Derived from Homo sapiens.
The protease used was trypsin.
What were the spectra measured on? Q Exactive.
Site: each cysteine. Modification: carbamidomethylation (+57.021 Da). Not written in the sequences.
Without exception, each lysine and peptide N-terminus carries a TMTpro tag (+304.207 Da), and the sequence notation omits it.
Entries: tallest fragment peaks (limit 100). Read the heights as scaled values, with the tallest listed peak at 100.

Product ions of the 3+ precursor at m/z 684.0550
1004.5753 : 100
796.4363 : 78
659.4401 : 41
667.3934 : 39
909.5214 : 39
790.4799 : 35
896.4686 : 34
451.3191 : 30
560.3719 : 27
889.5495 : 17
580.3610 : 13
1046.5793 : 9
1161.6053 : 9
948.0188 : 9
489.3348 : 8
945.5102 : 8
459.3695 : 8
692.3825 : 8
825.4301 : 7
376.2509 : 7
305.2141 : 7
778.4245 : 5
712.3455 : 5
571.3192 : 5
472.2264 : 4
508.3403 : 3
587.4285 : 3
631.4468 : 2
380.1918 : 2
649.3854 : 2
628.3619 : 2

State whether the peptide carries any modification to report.
No reportable modification.

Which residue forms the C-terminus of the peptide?
Lysine, i.e. K.

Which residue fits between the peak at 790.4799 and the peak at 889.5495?
Spacing 99.0696 -> valine (V), residue mass 99.0684.

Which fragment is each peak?
cleaved tag = 305.2141; b1 = 376.2509; int(HLE) = 380.1918; y1 = 451.3191; b2 = 489.3348; b3 = 560.3719; b8^2+ = 571.3192; y2 = 580.3610; a4 = 631.4468; y3-H2O = 649.3854; b4 = 659.4401; y3 = 667.3934; b10^2+ = 692.3825; y4-H2O = 778.4245; b5 = 790.4799; y4 = 796.4363; b6 = 889.5495; y5 = 909.5214; b7 = 1004.5753; y6 = 1046.5793; y7 = 1161.6053

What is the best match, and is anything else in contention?
ALAVMVDHLESEK
Chance of being right: 99%

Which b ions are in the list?
b1, b2, b3, b4, b5, b6, b7, b8 and b10.

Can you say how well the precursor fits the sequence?
+0.3 ppm, based on a calculated m/z of 684.0548.

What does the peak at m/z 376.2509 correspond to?
The ion b1 gives the peak at m/z 376.2509; it corresponds to the first residue (A), charge 1+.

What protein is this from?
Cytoskeleton-associated protein 5 (CKAP5, Q14008), residues 1223 to 1235.